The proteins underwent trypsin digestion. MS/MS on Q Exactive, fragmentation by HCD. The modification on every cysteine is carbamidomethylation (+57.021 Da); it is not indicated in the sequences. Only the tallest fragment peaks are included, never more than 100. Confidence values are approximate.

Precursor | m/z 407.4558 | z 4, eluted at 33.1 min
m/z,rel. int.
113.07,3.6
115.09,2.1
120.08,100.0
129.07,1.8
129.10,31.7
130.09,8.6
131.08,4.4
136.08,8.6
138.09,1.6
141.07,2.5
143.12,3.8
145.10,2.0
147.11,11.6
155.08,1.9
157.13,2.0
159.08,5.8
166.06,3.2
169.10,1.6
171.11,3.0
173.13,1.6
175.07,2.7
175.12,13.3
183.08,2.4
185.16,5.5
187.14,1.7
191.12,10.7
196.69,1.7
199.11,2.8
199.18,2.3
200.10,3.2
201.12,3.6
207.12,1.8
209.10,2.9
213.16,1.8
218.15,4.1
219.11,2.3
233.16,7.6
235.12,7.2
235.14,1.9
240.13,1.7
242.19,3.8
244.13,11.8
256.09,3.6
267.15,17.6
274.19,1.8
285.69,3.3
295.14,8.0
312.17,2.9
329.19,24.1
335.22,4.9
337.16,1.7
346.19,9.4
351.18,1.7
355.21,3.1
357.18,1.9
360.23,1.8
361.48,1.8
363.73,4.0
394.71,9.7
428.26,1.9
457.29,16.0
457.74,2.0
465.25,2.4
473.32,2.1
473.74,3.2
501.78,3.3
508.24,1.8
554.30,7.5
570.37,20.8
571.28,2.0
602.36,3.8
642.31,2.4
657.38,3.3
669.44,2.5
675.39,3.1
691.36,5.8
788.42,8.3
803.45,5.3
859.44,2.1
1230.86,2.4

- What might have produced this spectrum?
  1) FFLGTDSAPHAQHAK (confident, 99%)

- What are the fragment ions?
  147.11	y1
218.15	y2
355.21	y3
554.30	y5
691.36	y6
346.19	y6++
788.42	y7
394.71	y7++
859.44	y8
473.74	y9++
295.14	b2
465.25	b4
129.10	y1-H2O
130.09	y1-NH3
201.12	y2-NH3
267.15	a2
131.08	int GT-CO
141.07	int GT-H2O
143.12	int LG-CO
159.08	int GT
169.10	int AP
171.11	int LG
200.10	int AQ
207.12	int PH-CO
209.10	int HA
235.12	int PH
337.16	int HAQ
642.31	int PHAQHA
120.08	F immonium

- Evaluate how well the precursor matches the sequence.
  m/z (calc) = 407.4560; error = -0.6 ppm.